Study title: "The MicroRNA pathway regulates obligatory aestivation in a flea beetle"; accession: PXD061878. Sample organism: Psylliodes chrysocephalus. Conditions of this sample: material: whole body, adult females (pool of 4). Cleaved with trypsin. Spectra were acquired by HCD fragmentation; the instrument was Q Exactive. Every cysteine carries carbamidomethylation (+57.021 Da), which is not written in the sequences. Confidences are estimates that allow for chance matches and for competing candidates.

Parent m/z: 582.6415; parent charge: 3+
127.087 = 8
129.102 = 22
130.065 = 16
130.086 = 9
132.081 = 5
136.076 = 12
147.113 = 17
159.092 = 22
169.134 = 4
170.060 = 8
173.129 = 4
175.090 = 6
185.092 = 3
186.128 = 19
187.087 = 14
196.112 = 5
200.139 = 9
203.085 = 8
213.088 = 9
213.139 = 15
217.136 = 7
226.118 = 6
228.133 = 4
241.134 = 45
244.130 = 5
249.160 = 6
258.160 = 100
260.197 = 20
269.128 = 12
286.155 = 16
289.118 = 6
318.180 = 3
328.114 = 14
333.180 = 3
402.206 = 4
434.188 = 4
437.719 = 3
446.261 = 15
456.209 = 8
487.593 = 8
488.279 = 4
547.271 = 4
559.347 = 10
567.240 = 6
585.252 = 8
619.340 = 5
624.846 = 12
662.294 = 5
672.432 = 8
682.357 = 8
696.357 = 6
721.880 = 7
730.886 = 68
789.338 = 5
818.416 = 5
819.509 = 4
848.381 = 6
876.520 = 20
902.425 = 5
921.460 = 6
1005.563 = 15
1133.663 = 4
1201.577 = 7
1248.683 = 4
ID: WVPDDKEGFLLGEIK
Assignment confidence: very high
Modified residues: none | Elemental formula: C82H124N18O24 | Precursor error: -0.5 ppm | Matched intensity: 59% | Bond coverage: 11 of 14 | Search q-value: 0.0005 | Measured neutral mass: 1744.903 Da | Specificity: one end was not made by the enzyme | Order taken from the database: W1-V2, G8-F9, G12-E13
Labelled peaks: 129.10 -> y1-H2O; 130.09 -> y1-NH3; 147.11 -> y1; 159.09 -> imm W; 185.09 -> int(PD-CO); 213.09 -> int(PD); 244.13 -> int(DK); 258.16 -> a2; 260.20 -> y2; 286.16 -> b2; 318.18 -> int(GFL); 328.11 -> int(PDD); 446.26 -> y4; 456.21 -> int(PDDK); 487.59 -> y13^3; 559.35 -> y5; 585.25 -> int(PDDKE); 624.85 -> y11^2; 672.43 -> y6; 682.36 -> y12^2; 721.88 -> y13-H2O^2; 730.89 -> y13^2; 876.52 -> y8; 1005.56 -> y9; 1133.66 -> y10; 1248.68 -> y11